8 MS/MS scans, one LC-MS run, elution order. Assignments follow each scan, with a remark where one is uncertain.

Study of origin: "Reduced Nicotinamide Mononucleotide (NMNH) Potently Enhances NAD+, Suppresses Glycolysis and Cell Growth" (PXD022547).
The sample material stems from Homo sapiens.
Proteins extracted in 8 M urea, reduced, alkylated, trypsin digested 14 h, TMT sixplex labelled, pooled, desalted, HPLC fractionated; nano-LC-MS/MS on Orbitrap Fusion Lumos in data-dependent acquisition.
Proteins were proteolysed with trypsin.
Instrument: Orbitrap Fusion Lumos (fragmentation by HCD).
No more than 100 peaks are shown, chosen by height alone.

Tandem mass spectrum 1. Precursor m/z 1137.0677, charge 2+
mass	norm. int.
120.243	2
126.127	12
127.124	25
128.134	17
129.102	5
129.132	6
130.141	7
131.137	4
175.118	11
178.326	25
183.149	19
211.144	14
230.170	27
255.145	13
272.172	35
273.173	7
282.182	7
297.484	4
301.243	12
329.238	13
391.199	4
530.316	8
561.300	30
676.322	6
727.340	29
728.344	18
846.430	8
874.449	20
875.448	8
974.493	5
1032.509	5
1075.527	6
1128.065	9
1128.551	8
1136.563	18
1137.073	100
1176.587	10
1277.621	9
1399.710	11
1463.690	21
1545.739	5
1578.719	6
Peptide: (+229.16)-VSNTQDASVSIVDYYEPR at M+1 (confidence 90%)
Bond coverage: 7 of 17
Fragment assignments:
m/z 126.127: reporter ion
m/z 127.124: reporter ion
m/z 128.134: reporter ion
m/z 129.132: reporter ion
m/z 130.141: reporter ion
m/z 131.137: reporter ion
m/z 175.118: y1
m/z 230.170: cleaved tag
m/z 255.145: y2-17
m/z 272.172: y2
m/z 273.173: y2+i
m/z 301.243: a1
m/z 329.238: b1
m/z 530.316: b3
m/z 727.340: y5
m/z 728.344: y5+i
m/z 874.449: b6
m/z 875.448: b6+i
m/z 1032.509: b8
m/z 1136.563: prec^2
m/z 1137.073: prec^2+i

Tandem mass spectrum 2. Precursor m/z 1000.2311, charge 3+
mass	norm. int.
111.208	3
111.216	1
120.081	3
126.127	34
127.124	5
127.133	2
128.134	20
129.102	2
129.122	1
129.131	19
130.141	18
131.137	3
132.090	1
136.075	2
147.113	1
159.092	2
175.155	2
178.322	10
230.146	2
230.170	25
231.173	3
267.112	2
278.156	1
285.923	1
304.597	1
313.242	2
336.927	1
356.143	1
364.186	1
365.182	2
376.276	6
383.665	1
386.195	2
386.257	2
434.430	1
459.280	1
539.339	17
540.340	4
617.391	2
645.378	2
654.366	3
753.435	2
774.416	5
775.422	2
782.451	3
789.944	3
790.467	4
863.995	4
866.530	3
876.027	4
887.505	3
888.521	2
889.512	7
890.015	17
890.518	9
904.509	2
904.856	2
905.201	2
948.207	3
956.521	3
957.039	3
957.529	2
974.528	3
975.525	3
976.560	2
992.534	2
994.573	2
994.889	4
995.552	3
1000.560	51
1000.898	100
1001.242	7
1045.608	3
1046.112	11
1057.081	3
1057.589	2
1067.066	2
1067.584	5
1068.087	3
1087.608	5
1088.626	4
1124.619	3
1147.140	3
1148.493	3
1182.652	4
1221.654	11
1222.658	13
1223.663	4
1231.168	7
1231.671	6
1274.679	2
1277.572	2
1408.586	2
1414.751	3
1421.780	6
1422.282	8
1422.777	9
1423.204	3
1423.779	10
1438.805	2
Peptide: SAEK(+229.16)EISLWFK(+229.16)PEELVDYK(+229.16) (confidence 99%)
Error: +1.4 ppm | Bond coverage: 14 of 18
Fragment assignments:
m/z 120.081: imm F
m/z 126.127: reporter ion
m/z 127.124: reporter ion
m/z 127.133: reporter ion
m/z 128.134: reporter ion
m/z 129.131: reporter ion
m/z 130.141: reporter ion
m/z 131.137: reporter ion
m/z 136.075: imm Y
m/z 159.092: imm W
m/z 230.170: cleaved tag
m/z 231.173: cleaved tag+i
m/z 356.143: int. PEE
m/z 376.276: y1
m/z 539.339: y2
m/z 540.340: y2+i
m/z 645.378: b4
m/z 654.366: y3
m/z 753.435: y4
m/z 774.416: b5
m/z 775.422: b5+i
m/z 789.944: y9^2
m/z 866.530: y5
m/z 887.505: b6
m/z 889.512: b11^2
m/z 956.521: y11^2
m/z 974.528: b7
m/z 975.525: b7+i
m/z 994.573: prec-17^3
m/z 995.552: y6
m/z 1067.066: b14^2
m/z 1087.608: b8
m/z 1124.619: y7
m/z 1221.654: y8
m/z 1222.658: y8+i
m/z 1223.663: y8+2i

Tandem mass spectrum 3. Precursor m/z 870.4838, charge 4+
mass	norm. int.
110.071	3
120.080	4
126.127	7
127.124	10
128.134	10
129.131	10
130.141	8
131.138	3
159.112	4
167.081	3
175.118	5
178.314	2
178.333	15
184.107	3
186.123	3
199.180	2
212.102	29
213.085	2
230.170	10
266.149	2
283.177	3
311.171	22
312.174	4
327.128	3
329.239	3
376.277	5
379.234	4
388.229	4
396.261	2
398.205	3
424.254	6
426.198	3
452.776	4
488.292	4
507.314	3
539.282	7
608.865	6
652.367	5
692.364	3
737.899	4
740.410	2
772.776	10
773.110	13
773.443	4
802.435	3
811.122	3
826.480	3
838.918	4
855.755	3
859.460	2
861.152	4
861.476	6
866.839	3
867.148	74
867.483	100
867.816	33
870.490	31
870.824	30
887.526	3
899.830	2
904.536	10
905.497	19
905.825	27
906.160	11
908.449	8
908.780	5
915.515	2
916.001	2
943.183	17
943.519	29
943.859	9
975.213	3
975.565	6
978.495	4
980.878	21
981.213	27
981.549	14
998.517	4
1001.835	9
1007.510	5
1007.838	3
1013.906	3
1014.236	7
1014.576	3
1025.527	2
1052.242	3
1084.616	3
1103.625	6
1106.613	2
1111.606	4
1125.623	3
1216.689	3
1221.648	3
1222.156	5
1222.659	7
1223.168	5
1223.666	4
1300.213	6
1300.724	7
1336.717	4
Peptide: IDPNVLLDPADEK(+229.16)LLEEEIQAPTSSK(+229.16)R (confidence 99%)
Error: +2.5 ppm | Bond coverage: 16 of 26
Fragment assignments:
m/z 126.127: reporter ion
m/z 127.124: reporter ion
m/z 128.134: reporter ion
m/z 129.131: reporter ion
m/z 130.141: reporter ion
m/z 131.138: reporter ion
m/z 175.118: y1
m/z 184.107: int. PN-28
m/z 212.102: int. PN
m/z 213.085: int. DP
m/z 230.170: cleaved tag
m/z 311.171: int. PNV
m/z 312.174: int. PNV+i
m/z 327.128: int. DPN
m/z 398.205: int. QAPT
m/z 424.254: int. PNVL
m/z 426.198: int. DPNV
m/z 452.776: y6^2
m/z 488.292: y7^2
m/z 539.282: b5
m/z 608.865: y9^2
m/z 652.367: b6
m/z 737.899: y11^2
m/z 772.776: y16^3
m/z 773.110: y16^3+i
m/z 773.443: y16^3+2i
m/z 802.435: y12^2
m/z 811.122: y17^3
m/z 867.148: y19^3
m/z 867.483: y19^3+i
m/z 867.816: y19^3+2i
m/z 887.526: y6-17
m/z 904.536: y6
m/z 905.497: y20^3
m/z 905.825: y20^3+i
m/z 906.160: y20^3+2i
m/z 915.515: y14^2
m/z 943.183: y21^3
m/z 943.519: y21^3+i
m/z 943.859: y21^3+2i
m/z 975.565: y7
m/z 980.878: y22^3
m/z 981.213: y22^3+i
m/z 981.549: y22^3+2i
m/z 1013.906: y23^3
m/z 1014.236: y23^3+i
m/z 1014.576: y23^3+2i
m/z 1103.625: y8
m/z 1300.213: y19^2
m/z 1300.724: y19^2+i
m/z 1336.717: b22^2

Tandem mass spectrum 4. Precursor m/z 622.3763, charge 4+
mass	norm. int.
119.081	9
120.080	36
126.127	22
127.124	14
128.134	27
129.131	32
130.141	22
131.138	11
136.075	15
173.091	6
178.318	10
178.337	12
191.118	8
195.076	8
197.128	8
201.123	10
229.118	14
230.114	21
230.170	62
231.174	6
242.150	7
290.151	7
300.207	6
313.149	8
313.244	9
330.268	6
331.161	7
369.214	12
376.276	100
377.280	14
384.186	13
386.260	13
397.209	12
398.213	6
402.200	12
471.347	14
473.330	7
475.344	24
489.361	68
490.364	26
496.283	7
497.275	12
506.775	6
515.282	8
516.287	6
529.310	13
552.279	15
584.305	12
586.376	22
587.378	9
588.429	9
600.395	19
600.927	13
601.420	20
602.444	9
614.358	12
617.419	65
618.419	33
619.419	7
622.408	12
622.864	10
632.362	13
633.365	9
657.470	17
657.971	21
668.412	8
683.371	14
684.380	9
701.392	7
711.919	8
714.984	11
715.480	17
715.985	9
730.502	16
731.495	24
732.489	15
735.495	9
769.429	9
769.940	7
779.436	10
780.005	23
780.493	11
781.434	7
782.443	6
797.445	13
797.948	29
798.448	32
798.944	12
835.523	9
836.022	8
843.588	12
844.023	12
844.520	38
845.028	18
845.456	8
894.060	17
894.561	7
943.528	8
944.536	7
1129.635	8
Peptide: TQTAISVVEEDLK(+229.16)LLQLK(+229.16) (confidence 99%)
Error: -0.5 ppm | Bond coverage: 13 of 17
Fragment assignments:
m/z 126.127: reporter ion
m/z 127.124: reporter ion
m/z 128.134: reporter ion
m/z 129.131: reporter ion
m/z 130.141: reporter ion
m/z 131.138: reporter ion
m/z 230.114: b2
m/z 230.170: cleaved tag
m/z 231.174: cleaved tag+i
m/z 313.149: b3-18
m/z 331.161: b3
m/z 376.276: y1
m/z 377.280: y1+i
m/z 384.186: b4-18
m/z 402.200: b4
m/z 471.347: y2-18
m/z 489.361: y2
m/z 490.364: y2+i
m/z 497.275: b5-18
m/z 515.282: b5
m/z 584.305: b6-18
m/z 586.376: int. DLK(+229.16)
m/z 587.378: int. DLK(+229.16)+i
m/z 600.395: y3-17
m/z 600.927: y6^2
m/z 617.419: y3
m/z 618.419: y3+i
m/z 619.419: y3+2i
m/z 657.470: y7^2
m/z 657.971: y7^2+i
m/z 683.371: b7-18
m/z 684.380: b7-18+i
m/z 714.984: y8^2
m/z 715.480: y8^2+i
m/z 715.985: y8^2+2i
m/z 730.502: y4
m/z 843.588: y5
m/z 844.023: y10^2

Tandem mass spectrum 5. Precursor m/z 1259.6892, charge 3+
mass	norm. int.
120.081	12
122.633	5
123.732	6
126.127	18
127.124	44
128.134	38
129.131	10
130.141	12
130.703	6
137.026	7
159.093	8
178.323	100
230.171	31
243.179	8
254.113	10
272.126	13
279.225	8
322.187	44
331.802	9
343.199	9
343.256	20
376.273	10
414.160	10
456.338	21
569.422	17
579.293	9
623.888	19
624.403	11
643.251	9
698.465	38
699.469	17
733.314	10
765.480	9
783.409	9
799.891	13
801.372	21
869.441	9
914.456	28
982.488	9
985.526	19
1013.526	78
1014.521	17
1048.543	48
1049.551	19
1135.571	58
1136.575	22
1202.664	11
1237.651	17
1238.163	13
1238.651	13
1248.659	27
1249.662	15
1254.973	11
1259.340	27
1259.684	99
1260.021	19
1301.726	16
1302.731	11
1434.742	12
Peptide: (+229.16)-LLLEPMFEVPNSDIVC(+57.02)VEVDK(+229.16)EVVEGK(+229.16) at M+2 (confidence 90%)
Bond coverage: 8 of 26
Fragment assignments:
m/z 120.081: imm F
m/z 126.127: reporter ion
m/z 127.124: reporter ion
m/z 128.134: reporter ion
m/z 129.131: reporter ion
m/z 130.141: reporter ion
m/z 230.171: cleaved tag
m/z 343.256: b1
m/z 376.273: y1
m/z 414.160: int. PNSD
m/z 456.338: b2
m/z 569.422: b3
m/z 623.888: y7^2
m/z 698.465: b4
m/z 699.469: b4+i
m/z 1202.664: b8
m/z 1237.651: y18^2
m/z 1238.163: y18^2+i
m/z 1301.726: b9
m/z 1302.731: b9+i
m/z 1434.742: b21-18^2

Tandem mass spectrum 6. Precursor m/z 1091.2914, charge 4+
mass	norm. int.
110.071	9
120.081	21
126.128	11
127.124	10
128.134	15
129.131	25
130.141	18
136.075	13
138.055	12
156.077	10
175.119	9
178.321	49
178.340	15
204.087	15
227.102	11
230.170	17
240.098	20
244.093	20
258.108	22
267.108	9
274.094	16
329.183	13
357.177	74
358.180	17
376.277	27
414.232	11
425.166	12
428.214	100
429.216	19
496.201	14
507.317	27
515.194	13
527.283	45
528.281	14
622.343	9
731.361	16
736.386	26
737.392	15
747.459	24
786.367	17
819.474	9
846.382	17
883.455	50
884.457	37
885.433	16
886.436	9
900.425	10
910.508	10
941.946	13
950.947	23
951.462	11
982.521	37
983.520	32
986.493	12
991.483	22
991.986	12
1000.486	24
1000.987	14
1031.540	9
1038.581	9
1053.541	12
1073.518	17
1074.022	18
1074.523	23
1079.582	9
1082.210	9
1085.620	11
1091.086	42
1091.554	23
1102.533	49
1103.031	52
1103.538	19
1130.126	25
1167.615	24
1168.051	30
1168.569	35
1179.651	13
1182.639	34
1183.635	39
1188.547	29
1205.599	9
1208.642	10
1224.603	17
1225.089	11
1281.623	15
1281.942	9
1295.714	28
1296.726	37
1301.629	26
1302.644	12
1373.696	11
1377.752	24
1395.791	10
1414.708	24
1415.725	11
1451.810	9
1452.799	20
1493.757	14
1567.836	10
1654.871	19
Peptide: (+229.16)-DLLTFPDNVEHC(+57.02)ETVFGMLLGDTIILDNLDAANHYR at M+1 (confidence 90%)
Bond coverage: 15 of 35
Fragment assignments:
m/z 110.071: imm H
m/z 120.081: imm F
m/z 126.128: reporter ion
m/z 127.124: reporter ion
m/z 128.134: reporter ion
m/z 129.131: reporter ion
m/z 130.141: reporter ion
m/z 136.075: imm Y
m/z 175.119: y1
m/z 230.170: cleaved tag
m/z 258.108: int. DAA
m/z 731.361: y6
m/z 819.474: b5
m/z 846.382: y7
m/z 900.425: b13^2
m/z 941.946: b14-18^2
m/z 950.947: b14^2
m/z 991.483: b15-18^2
m/z 991.986: b15-18^2+i
m/z 1000.486: b15^2
m/z 1000.987: b15^2+i
m/z 1073.518: y9
m/z 1074.523: y9+i
m/z 1102.533: b17^2
m/z 1103.031: b17^2+i
m/z 1103.538: b17^2+2i
m/z 1168.051: b18^2
m/z 1188.547: y10
m/z 1224.603: b19^2
m/z 1301.629: y11
m/z 1373.696: b10
m/z 1414.708: y12
m/z 1493.757: b11-17

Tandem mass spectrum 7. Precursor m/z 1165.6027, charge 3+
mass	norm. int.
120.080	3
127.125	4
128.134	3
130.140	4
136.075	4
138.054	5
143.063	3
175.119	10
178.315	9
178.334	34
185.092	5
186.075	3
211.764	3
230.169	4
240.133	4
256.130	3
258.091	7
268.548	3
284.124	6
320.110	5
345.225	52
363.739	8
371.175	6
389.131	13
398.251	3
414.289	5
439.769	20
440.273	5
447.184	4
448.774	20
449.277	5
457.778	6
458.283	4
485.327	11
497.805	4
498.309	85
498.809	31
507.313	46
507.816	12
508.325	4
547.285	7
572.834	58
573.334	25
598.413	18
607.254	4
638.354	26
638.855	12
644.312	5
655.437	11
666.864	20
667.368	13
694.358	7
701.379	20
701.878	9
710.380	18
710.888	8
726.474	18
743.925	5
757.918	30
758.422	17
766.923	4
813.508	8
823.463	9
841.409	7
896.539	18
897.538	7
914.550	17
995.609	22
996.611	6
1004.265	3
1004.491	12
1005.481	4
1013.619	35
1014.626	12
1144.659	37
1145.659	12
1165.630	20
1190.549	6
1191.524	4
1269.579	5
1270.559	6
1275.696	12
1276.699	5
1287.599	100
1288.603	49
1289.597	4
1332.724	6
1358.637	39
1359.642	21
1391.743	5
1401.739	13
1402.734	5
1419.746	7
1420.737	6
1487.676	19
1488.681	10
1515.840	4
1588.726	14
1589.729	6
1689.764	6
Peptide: (+229.16)-ALALGASTVMMGSLLAATTEAP(+15.99)GEYFFSDGIR at M+2 (confidence 60%) / (+229.16)-ALALGASTVMM(+15.99)GSLLAATTEAPGEYFFSDGIR at M+2 (confidence 30%)
Same sequence; the site is what is uncertain.
Fragment assignments under the best match:
m/z 120.080: imm F
m/z 127.125: reporter ion
m/z 128.134: reporter ion
m/z 130.140: reporter ion
m/z 136.075: imm Y
m/z 175.119: y1
m/z 230.169: cleaved tag
m/z 320.110: int. MMG
m/z 345.225: y3
m/z 414.289: b2
m/z 485.327: b3
m/z 547.285: y5
m/z 598.413: b4
m/z 655.437: b5
m/z 694.358: y6
m/z 726.474: b6
m/z 813.508: b7
m/z 841.409: y7
m/z 896.539: b8-18
m/z 897.538: b8-18+i
m/z 914.550: b8
m/z 995.609: b9-18
m/z 996.611: b9-18+i
m/z 1004.491: y8
m/z 1013.619: b9
m/z 1014.626: b9+i
m/z 1144.659: b10
m/z 1145.659: b10+i
m/z 1190.549: y10
m/z 1275.696: b11
m/z 1276.699: b11+i
m/z 1332.724: b12
m/z 1401.739: b13-18
m/z 1402.734: b13-18+i
m/z 1419.746: b13
m/z 1420.737: b13+i

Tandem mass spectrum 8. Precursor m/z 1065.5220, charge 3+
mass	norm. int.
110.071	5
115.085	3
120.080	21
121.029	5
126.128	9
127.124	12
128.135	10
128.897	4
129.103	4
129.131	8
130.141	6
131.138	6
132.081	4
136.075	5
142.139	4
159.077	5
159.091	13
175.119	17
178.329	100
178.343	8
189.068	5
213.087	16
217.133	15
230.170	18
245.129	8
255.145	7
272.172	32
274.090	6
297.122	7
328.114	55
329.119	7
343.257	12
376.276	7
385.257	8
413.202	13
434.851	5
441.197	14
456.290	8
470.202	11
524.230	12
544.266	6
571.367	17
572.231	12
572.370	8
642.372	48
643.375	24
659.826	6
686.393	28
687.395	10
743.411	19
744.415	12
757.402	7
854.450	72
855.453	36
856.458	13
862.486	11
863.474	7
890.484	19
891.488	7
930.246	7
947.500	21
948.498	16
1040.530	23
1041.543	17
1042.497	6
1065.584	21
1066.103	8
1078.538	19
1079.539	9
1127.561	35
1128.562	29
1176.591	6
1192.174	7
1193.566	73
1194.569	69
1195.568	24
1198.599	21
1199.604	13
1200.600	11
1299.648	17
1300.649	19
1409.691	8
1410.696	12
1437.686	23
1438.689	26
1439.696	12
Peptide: (+229.16)-LLDDGFGMDPFP(+15.99)DDLTASWPDWALPR at M+2 (confidence 70%) / (+229.16)-LLDDGFGMDP(+15.99)FPDDLTASWPDWALPR at M+2 (confidence 15%)
Same sequence; the site is what is uncertain.
Fragment assignments under the best match:
m/z 120.080: imm F
m/z 126.128: reporter ion
m/z 127.124: reporter ion
m/z 128.135: reporter ion
m/z 129.131: reporter ion
m/z 130.141: reporter ion
m/z 131.138: reporter ion
m/z 159.077: int. AS
m/z 159.091: imm W
m/z 175.119: y1
m/z 189.068: int. GM
m/z 213.087: int. DP
m/z 217.133: int. PF-28
m/z 230.170: cleaved tag
m/z 245.129: int. PF
m/z 255.145: y2-17
m/z 272.172: y2
m/z 343.257: b1
m/z 385.257: y3
m/z 456.290: y4
m/z 470.202: int. PDWA
m/z 571.367: b3
m/z 572.370: b3+i
m/z 642.372: y5
m/z 643.375: y5+i
m/z 686.393: b4
m/z 687.395: b4+i
m/z 743.411: b5
m/z 744.415: b5+i
m/z 757.402: y6
m/z 854.450: y7
m/z 855.453: y7+i
m/z 856.458: y7+2i
m/z 862.486: a6
m/z 890.484: b6
m/z 891.488: b6+i
m/z 947.500: b7
m/z 948.498: b7+i
m/z 1040.530: y8
m/z 1078.538: b8
m/z 1079.539: b8+i
m/z 1127.561: y9
m/z 1128.562: y9+i
m/z 1193.566: b9
m/z 1194.569: b9+i
m/z 1195.568: b9+2i
m/z 1198.599: y10
m/z 1199.604: y10+i
m/z 1200.600: y10+2i
m/z 1299.648: y11
m/z 1300.649: y11+i
m/z 1409.691: a11
m/z 1410.696: a11+i
m/z 1437.686: b11
m/z 1438.689: b11+i
m/z 1439.696: b11+2i